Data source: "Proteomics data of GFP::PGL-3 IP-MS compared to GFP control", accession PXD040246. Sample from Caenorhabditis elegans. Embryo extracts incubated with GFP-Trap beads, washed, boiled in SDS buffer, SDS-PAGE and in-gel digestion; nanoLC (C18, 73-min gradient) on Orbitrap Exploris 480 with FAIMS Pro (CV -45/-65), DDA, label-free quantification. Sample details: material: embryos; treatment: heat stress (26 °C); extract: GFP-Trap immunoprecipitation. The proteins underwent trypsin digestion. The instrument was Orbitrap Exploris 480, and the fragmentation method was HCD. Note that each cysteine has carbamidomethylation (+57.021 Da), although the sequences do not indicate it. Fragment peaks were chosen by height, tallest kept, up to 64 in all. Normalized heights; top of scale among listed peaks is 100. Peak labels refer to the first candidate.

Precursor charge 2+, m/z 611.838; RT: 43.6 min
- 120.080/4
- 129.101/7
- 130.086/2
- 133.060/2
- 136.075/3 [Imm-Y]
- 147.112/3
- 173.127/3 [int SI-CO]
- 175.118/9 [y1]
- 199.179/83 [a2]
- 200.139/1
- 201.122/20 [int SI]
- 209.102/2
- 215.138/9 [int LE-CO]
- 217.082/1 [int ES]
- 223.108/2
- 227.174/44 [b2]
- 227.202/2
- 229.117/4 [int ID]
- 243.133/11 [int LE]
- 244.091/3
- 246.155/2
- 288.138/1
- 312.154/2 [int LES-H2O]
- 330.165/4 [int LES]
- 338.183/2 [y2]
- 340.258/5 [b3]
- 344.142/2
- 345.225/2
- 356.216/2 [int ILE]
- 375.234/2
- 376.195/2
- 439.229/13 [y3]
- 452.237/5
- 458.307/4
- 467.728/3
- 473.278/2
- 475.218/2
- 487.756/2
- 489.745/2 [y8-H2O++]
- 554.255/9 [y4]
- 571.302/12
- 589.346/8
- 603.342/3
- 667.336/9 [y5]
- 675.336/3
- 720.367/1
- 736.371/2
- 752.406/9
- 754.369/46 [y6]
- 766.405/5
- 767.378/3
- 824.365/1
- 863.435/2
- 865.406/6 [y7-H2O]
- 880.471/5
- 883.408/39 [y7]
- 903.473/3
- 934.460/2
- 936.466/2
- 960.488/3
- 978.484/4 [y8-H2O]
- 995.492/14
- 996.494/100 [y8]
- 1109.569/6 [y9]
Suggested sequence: LILESIDTYR
Reliability: high, 99%
Other contenders: n/a
PTMs: none
Elemental formula: C55H91N13O18
Monoisotopic mass: 1221.6605 Da
Measured neutral mass: 1221.661 Da
Residues whose order the peaks leave open: none